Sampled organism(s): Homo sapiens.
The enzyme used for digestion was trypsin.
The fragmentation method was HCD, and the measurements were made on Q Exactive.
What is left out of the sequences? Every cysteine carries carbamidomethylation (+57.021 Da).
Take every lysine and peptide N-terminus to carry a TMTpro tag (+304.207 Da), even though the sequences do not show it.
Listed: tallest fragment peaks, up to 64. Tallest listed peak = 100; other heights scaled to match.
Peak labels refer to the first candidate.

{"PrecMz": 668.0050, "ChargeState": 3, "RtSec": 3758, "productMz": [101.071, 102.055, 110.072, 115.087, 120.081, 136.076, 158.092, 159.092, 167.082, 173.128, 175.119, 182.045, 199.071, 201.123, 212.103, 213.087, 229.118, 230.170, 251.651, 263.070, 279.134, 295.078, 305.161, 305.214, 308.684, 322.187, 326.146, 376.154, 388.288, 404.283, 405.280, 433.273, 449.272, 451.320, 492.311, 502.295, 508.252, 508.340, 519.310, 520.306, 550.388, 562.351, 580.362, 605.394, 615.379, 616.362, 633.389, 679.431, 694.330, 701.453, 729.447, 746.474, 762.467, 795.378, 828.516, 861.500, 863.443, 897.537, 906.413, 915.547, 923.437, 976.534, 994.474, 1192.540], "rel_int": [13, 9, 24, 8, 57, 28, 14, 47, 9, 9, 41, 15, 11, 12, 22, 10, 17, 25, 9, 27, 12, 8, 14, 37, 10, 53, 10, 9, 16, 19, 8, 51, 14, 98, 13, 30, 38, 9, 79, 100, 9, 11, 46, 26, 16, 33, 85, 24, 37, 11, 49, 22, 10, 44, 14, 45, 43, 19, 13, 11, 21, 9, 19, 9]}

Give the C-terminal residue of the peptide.
The residue is arginine (R).

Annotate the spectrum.
* 175.119 = y1+
* 322.187 = y2+
* 508.252 = y4+
* 694.330 = y5+
* 795.378 = y6+
* 923.437 = y7+
* 994.474 = y8+
* 433.273 = b1+
* 520.306 = b2+
* 633.389 = b3+
* 746.474 = b4+
* 861.500 = b5+
* 158.092 = y1-NH3+
* 305.161 = y2-NH3+
* 906.413 = y7-NH3+
* 1192.540 = y10-CH4SO+
* 502.295 = b2-H2O+
* 615.379 = b3-H2O+
* 616.362 = b3-NH3+
* 729.447 = b4-NH3+
* 405.280 = a1+
* 492.311 = a2+
* 605.394 = a3+
* 173.128 = SL-CO internal
* 201.123 = SL internal
* 229.118 = LD internal
* 263.070 = DM[+15.9949] internal
* 376.154 = LDM[+15.9949] internal
* 101.071 = imm(Q)
* 102.055 = imm(E)
* 120.081 = imm(F)
* 159.092 = imm(W)
* 305.214 = whole tag

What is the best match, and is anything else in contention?
QSLLDM[+15.9949]AQTWGEFR, 0.99

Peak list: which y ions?
y1, y2, y4, y5, y6, y7 and y8.

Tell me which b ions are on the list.
b1, b2, b3, b4 and b5.

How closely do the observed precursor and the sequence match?
Against the calculated m/z of 668.0056, the error is -0.9 ppm.

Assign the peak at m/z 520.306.
At m/z 520.306 the ion is b2+, which denotes the first 2 residues (QS), charge 1+.